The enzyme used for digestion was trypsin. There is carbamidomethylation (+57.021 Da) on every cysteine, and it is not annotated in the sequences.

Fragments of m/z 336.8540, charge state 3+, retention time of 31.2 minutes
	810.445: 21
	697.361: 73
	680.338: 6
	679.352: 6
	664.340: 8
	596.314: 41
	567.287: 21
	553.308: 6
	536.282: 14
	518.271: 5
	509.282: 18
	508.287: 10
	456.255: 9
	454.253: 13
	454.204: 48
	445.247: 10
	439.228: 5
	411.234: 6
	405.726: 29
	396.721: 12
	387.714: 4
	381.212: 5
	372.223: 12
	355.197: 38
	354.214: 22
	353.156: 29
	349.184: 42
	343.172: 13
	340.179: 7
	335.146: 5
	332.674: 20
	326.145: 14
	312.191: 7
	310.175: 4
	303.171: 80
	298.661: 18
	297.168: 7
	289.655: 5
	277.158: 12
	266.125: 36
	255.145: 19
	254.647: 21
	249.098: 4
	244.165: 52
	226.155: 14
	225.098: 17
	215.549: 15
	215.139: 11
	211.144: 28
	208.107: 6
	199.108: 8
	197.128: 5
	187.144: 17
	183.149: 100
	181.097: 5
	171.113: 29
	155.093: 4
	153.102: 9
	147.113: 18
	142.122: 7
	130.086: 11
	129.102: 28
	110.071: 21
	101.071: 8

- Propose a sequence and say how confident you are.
  1. TPLSTHQPK | fairly high, 95%

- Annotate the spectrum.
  {"y1 +K": 147.113, "y2 +P": 244.165, "y3 +Q": 372.223, "y4 +H": 509.282, "y4(2+)": 255.145, "y6 +ST": 697.361, "y6(2+)": 349.184, "y7 +L": 810.445, "y7(2+)": 405.726, "y8(2+) +P": 454.253, "y8(3+)": 303.171, "b2 +TP": 199.108, "b3 +L": 312.191, "y1-H2O": 129.102, "y1-NH3": 130.086, "y2-H2O": 226.155, "y3-H2O": 354.214, "y3-NH3": 355.197, "y6-H2O": 679.352, "y6-NH3": 680.338, "y6-H2O(2+)": 340.179, "y7-H2O(2+)": 396.721, "y8-H2O(2+)": 445.247, "b2-H2O": 181.097, "b4-H2O": 381.212, "a2": 171.113, "internal-STH": 326.145, "internal-LSTH": 439.228, "internal-STHQ": 454.204, "internal-PLSTH": 536.282, "internal-PLSTHQ": 664.340, "immonium Q": 101.071, "immonium H": 110.071}